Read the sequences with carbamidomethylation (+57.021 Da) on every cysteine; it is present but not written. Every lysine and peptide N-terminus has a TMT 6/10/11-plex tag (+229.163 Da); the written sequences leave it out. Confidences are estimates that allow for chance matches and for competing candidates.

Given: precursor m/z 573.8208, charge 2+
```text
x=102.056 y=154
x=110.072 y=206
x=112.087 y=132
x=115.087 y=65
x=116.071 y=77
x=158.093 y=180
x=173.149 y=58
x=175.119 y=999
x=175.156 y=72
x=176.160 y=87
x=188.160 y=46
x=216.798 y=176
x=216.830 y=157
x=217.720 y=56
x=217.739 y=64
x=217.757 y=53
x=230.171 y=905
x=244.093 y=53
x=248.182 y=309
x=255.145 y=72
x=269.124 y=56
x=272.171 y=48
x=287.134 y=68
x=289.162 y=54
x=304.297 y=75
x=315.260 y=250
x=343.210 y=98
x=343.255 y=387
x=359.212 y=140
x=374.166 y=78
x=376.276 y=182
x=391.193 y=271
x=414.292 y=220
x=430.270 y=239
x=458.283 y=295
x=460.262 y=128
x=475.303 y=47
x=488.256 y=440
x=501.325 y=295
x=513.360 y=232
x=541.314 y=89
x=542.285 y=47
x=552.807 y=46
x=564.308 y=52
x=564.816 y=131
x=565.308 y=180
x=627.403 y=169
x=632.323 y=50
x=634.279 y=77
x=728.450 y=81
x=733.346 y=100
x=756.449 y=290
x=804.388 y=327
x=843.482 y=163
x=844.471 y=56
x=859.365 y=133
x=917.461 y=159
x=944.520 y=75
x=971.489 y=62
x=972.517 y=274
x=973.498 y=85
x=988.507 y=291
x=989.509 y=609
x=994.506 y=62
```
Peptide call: LAVNESER
Conf.: 99%
Chemical formula: C45[13C]4H84N13[15N]O17 | Monoisotopic mass: 1145.6243 Da | Error: +2.4 ppm | Bonds covered: 7 of 7 | Measured neutral mass: 1145.627 Da
What each peak is: immonium E at 102.056, immonium R-NH3 at 112.087, y(1)-NH3 at 158.093, y(1) at 175.119, intact tag at 230.171, y(2)-NH3 at 287.134, a(1) at 315.260, b(1) at 343.255, y(3)-NH3 at 374.166, y(3) at 391.193, b(2) at 414.292, b(3) at 513.360, precursor-H2O^2 at 564.816, precursor-NH3^2 at 565.308, b(4) at 627.403, y(5) at 634.279, a(5) at 728.450, y(6) at 733.346, b(5) at 756.449, y(7) at 804.388, b(6) at 843.482, a(7) at 944.520, b(7) at 972.517

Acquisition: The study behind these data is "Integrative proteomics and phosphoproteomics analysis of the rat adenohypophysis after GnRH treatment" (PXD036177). Derived from Rattus norvegicus. Experimental condition: material: adenohypophysis; multiplexed conditions: negative control and GnRH (gonadorelin) treated. Digestion: trypsin. Spectra from Q Exactive HF, fragmentation method HCD.